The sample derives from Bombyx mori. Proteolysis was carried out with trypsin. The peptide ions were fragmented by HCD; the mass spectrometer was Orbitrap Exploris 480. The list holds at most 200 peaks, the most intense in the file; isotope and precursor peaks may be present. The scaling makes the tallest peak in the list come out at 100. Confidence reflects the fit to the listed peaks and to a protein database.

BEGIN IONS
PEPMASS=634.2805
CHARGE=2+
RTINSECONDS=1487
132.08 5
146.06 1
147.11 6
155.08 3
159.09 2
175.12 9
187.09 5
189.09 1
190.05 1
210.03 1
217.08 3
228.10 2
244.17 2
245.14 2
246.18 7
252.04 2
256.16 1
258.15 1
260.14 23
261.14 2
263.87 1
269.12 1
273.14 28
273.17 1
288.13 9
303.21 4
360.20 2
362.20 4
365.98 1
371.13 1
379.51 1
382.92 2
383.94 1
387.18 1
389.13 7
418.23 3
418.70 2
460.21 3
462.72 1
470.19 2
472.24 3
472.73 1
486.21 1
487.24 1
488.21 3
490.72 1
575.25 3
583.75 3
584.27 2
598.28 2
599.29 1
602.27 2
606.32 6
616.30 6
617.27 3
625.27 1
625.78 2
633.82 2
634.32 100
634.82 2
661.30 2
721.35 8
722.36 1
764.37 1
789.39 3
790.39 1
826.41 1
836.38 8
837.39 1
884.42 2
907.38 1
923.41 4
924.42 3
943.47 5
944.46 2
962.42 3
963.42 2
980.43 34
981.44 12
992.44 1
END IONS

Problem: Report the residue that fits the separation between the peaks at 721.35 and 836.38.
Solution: The spacing comes out at 115.03. That corresponds to asparagine (N) with deamidation, residue mass 115.03.

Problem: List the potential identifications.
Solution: TWGSN[Deamidated]DSSEKR
Conf.: 0.99
Also possible: none

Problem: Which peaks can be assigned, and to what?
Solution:
mz,ion
159.09,immonium W
175.12,y1+
189.09,SE-CO internal
217.08,SE internal
260.14,a2+
261.14,a2+ iso1
288.13,b2+
303.21,y2+
418.70,y7++
490.72,y9++
575.25,y10-NH3++
583.75,y10++
606.32,y5+
625.27,precursor-H2O++
625.78,precursor-NH3++
721.35,y6+
722.36,y6+ iso1
836.38,y7+
837.39,y7+ iso1
923.41,y8+
924.42,y8+ iso1
962.42,y9-H2O+
980.43,y9+
981.44,y9+ iso1

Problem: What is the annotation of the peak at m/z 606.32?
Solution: Ion: y5+. m/z: 606.32. Corresponds to the last 5 residues (SSEKR), charge 1+.

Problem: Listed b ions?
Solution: b2.

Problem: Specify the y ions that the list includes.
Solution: y1, y2, y5, y6, y7, y8, y9 and y10.

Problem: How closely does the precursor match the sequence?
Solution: The calculated m/z comes out at 634.2811, for an error of -1.0 ppm.